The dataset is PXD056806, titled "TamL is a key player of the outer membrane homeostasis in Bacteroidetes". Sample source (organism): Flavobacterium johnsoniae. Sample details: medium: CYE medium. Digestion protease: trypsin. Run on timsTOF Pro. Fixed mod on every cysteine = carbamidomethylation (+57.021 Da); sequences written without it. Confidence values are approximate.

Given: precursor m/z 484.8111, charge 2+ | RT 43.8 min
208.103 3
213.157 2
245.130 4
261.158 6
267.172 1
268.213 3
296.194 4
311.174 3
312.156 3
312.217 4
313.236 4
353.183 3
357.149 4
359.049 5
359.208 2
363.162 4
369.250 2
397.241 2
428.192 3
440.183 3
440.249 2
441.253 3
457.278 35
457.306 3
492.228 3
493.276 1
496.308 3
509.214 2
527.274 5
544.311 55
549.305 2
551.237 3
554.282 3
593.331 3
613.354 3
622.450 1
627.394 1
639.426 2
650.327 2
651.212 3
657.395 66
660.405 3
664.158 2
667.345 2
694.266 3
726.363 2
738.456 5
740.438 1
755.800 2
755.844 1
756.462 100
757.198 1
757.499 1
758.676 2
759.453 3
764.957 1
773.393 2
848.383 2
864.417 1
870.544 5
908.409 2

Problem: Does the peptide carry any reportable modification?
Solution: Negative.

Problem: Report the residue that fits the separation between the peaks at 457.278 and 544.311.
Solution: It works out to 87.033, which fits serine (S) (residue mass 87.032).

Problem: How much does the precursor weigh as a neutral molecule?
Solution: 967.608 Da, which is the difference m/z − 1.00728 multiplied by 2.

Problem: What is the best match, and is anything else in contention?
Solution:
1. VIVLSPVNK	firm

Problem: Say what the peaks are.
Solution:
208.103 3 ?
213.157 2 ?
245.130 4 ?
261.158 6 y2+
267.172 1 ?
268.213 3 ?
296.194 4 ?
311.174 3 int PVN
312.156 3 ?
312.217 4 ?
313.236 4 ?
353.183 3 ?
357.149 4 ?
359.049 5 ?
359.208 2 ?
363.162 4 ?
369.250 2 ?
397.241 2 ?
428.192 3 ?
440.183 3 ?
440.249 2 y4-NH3+
441.253 3 ?
457.278 35 y4+
457.306 3 ?
492.228 3 ?
493.276 1 ?
496.308 3 ?
509.214 2 ?
527.274 5 ?
544.311 55 y5+
549.305 2 ?
551.237 3 ?
554.282 3 ?
593.331 3 ?
613.354 3 ?
622.450 1 ?
627.394 1 ?
639.426 2 ?
650.327 2 ?
651.212 3 ?
657.395 66 y6+
660.405 3 ?
664.158 2 ?
667.345 2 ?
694.266 3 ?
726.363 2 ?
738.456 5 y7-H2O+
740.438 1 ?
755.800 2 ?
755.844 1 ?
756.462 100 y7+
757.198 1 ?
757.499 1 ?
758.676 2 ?
759.453 3 ?
764.957 1 ?
773.393 2 ?
848.383 2 ?
864.417 1 ?
870.544 5 ?
908.409 2 ?

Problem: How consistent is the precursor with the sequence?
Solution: The calculated m/z comes out at 484.8106, for an error of +1.1 ppm.

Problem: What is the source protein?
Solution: Septal ring factor EnvC, activator of murein hydrolases AmiA and AmiB (SAMN05444388_101879, A0A1M5HIX9), residues 342 to 350.

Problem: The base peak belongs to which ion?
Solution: What appears at m/z 756.462 is y7+, namely the last 7 residues (VLSPVNK), charge 1+.

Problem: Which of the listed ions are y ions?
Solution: y2, y4, y5, y6 and y7.